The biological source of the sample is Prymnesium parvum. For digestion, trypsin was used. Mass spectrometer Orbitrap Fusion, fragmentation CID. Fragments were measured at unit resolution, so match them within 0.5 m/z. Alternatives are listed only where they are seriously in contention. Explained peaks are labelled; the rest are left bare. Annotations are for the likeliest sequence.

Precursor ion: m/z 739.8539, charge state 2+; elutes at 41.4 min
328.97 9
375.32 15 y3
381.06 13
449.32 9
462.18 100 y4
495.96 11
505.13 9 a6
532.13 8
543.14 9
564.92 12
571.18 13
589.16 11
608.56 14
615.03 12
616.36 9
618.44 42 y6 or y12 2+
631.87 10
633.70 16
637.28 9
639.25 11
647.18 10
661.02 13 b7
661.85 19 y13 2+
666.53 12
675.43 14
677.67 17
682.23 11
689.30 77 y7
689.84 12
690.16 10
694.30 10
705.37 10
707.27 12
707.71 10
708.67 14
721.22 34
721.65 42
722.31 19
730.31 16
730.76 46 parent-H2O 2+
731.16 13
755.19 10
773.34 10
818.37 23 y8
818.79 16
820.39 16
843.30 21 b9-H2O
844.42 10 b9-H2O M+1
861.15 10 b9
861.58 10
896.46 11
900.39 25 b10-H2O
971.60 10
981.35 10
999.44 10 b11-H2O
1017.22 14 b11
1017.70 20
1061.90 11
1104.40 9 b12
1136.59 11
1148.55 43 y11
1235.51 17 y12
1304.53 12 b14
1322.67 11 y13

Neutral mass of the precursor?
Taking the proton mass 1.00728 off the m/z and then multiplying by 2 gives 1477.693 Da.

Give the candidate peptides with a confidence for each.
VGSSSDQEAGVSSLR
Estimated probability: 99%